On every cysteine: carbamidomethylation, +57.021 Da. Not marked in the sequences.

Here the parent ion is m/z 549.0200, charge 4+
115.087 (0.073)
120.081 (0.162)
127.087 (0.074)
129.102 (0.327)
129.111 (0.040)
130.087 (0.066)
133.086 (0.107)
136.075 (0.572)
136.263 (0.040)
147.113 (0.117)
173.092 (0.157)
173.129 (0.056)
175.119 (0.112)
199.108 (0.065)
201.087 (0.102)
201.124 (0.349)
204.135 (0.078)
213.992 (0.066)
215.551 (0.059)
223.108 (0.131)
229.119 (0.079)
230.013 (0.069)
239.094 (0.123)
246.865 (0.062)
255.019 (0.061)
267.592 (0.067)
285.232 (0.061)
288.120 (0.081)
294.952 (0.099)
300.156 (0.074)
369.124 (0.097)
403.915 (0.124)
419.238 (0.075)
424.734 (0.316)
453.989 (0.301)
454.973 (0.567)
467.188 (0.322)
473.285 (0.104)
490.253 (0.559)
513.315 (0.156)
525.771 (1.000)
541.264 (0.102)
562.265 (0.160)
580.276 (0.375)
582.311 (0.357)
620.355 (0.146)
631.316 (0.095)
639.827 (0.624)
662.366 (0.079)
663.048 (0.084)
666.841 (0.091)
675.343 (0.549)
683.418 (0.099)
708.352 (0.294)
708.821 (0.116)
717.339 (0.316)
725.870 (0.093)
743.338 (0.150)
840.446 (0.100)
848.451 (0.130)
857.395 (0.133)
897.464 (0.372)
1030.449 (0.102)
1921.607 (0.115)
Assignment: EEHAIYTADLAMGTRAASTGK - 99%
Molecular formula: C92H149N27O33S | Error: -1.0 ppm | Protein: TERF1-interacting nuclear factor 2 (TINF2, Q9BSI4) | Location: 307-327 | Observed mass: 2192.051 Da | Residues whose order the peaks leave open: E1-A4, G13-T19
Peak annotations: y1-18 129.102, y1-17 130.087, Y immonium 136.075, y1 147.113, internal TA 173.092, internal DL-28 201.124, y2 204.135, internal DL 229.119, internal TAD 288.120, internal ADL 300.156, y9(2+) 424.734, b4 467.188, y10(2+) 490.253, y11(2+) 525.771, b5-18 562.265, b5 580.276, y12(2+) 582.311, y13-17(2+) 631.316, y13(2+) 639.827, y14(2+) 675.343, y15(2+) 725.870, b6 743.338, y9 848.451, b16-17(2+) 857.395, b9 1030.449

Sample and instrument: The origin of the sample is Homo sapiens. Protein digestion was performed with trypsin. Fragmentation used: HCD.